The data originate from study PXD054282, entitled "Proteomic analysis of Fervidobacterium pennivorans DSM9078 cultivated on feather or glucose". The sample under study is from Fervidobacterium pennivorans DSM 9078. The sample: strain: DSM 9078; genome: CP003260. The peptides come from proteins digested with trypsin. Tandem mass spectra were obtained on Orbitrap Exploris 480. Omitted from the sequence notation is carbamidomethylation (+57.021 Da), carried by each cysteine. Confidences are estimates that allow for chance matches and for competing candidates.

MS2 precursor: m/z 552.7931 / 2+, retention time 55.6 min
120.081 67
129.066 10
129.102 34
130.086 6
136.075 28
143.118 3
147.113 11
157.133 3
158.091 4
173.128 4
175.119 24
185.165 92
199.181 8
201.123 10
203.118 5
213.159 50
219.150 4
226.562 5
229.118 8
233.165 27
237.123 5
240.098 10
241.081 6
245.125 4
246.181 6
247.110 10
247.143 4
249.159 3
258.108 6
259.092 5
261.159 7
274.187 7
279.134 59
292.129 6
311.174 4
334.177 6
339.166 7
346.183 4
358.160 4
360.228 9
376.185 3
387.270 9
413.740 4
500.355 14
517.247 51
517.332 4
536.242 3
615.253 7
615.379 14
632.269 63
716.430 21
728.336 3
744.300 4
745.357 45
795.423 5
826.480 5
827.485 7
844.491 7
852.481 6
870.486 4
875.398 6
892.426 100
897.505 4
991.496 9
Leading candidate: LVFLDGNGNR (high)
Modifications: none | Calculated mass: 1103.5724 Da | Precursor mass error: -0.6 ppm | Explained intensity: 62% | Protein: Response regulator consisting of a CheY-like receiver domain and a Fis-type HTH domain protein (Ferpe_0854, H9UBS6) | Location: 113-122 | Protein's organism: Fervidobacterium pennivorans | Precursor neutral mass: 1103.572 Da | Order not shown by the fragments: G6-N7, G8-N9
Peak assignments: 120.081: F immonium; 158.091: y1-NH3; 175.119: y1; 185.165: a2; 201.123: internal LD-CO; 213.159: b2; 219.150: internal VF-CO; 229.118: internal LD; 233.165: internal FL-CO; 247.143: internal VF; 261.159: internal FL; 346.183: y3; 360.228: b3; 376.185: internal FLD; 517.247: y5; 615.253: y6-NH3; 632.269: y6; 728.336: y7-NH3; 745.357: y7; 875.398: y8-NH3; 892.426: y8; 991.496: y9
Apparently also in the isolation window: EQVEEEAQTDLIVR (3+), giving 258.108: b2; 274.187: y2; 387.270: y3; 500.355: y4; 615.379: y5; 716.430: y6; 744.300: b6; 844.491: y7